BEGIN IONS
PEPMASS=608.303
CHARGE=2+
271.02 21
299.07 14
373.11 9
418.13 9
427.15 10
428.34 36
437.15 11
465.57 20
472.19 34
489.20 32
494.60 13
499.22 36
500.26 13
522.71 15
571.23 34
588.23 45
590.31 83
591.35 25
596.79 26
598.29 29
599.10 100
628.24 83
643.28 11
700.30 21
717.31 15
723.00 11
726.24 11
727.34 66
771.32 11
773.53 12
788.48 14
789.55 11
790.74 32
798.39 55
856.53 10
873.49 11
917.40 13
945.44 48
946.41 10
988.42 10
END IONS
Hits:
- GNVFAVEAENR[+10.0083] (confidence 99%)
Elemental formula: C45[13C]6H80N12[15N]4O18 | Monoisotopic mass: 1214.5919 Da | Cleavages seen: 8 of 10 | Protein match: 3'-5' RNA helicase YTHDC2 (YTHDC2, Q9H6S0) | Protein positions: 151-161
Peak assignments:
ion	m/z
b3	271.02
y2	299.07
b4	418.13
y3	428.34
b5-NH3	472.19
b5	489.20
y4	499.22
y4 13C	500.26
y9^2	522.71
b6	588.23
parent-H2O^2	599.10
y5	628.24
b7-NH3	700.30
b7	717.31
y6	727.34
b8-NH3	771.32
b8	788.48
y7	798.39
b9	917.40
y8	945.44
y8 13C	946.41

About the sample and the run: Sample source (organism): Homo sapiens. Triple SILAC (K0R0 control, K4R6 GFP-NHP2, K8R10 GFP-GAR1) HEK293 Flp-In T-REx cells; GFP-Trap IP, pooled beads, SDS elution, SDS-PAGE, 10 gel slices, in-gel trypsin digestion; nanoLC-MS/MS on LTQ Orbitrap Elite with CID ion-trap MS/MS. Experimental condition: strain: HEK293 Flp-In T-REx; material: GFP-Trap immunoprecipitate from whole-cell extract; treatment: doxycycline induction of GFP-tagged bait; time: 3 h induction; extract: SDS-PAGE gel slices, in-gel trypsin digest; mixed silac conditions: parental control cells (light), GFP-NHP2 (medium), GFP-GAR1 (heavy). The protease used was trypsin. The instrument used was LTQ Orbitrap Elite. The fragment scans are low resolution (about ±0.5 m/z).